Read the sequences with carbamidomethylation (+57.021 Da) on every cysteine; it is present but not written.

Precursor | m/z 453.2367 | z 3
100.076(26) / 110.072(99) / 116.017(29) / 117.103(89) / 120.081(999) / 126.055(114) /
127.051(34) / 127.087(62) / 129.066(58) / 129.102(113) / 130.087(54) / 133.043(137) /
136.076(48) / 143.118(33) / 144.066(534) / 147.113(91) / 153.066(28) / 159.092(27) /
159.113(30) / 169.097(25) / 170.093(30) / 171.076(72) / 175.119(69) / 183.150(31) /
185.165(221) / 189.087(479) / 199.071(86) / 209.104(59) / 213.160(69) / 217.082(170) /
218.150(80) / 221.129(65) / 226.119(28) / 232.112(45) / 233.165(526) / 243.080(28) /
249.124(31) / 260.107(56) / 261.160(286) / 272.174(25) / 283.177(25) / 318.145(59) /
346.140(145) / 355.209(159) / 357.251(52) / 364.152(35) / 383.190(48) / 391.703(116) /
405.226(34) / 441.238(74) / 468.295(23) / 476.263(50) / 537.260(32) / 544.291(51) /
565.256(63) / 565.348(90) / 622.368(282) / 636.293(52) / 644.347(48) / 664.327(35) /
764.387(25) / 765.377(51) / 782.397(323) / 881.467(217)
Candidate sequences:
- DTFIVCGPLHAK	0.99
Modified residues: only the fixed ones
Molecular formula: C61H96N16O17S
Calculated mass: 1356.6860 Da
Mass error: +1.7 ppm
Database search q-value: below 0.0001
Protein match: mannose-1-phosphate guanylyltransferase (MXAN_6501, Q1CY99)
Location: 53-64
Species: Myxococcus xanthus
Order not fixed by the main ion series: D1-T2
Peak identities: 110.07: imm(H), 120.08: imm(F), 129.10: y1-H2O, 130.09: y1-NH3, 133.04: imm(C(cam)), 147.11: y1, 185.17: int(IV-CO), 189.09: a2, 199.07: b2-H2O, 209.10: int(HA), 213.16: int(IV), 217.08: b2, 218.15: y2, 221.13: int(TF-CO), 232.11: int(VC-CO), 233.17: int(FI-CO), 249.12: int(TF), 260.11: int(VC), 261.16: int(FI), 283.18: y5++, 346.14: b3-H2O, 355.21: y3, 364.15: b3, 383.19: y7-NH3++, 391.70: y7++, 405.23: int(GPLH), 441.24: y8++, 468.30: y4, 565.35: y5, 622.37: y6, 765.38: y7-NH3, 782.40: y7, 881.47: y8

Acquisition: Sample species: Myxococcus xanthus DK 1622. Sample details: strain: DK1622 derivative. The protease used was trypsin. MS used: Q Exactive.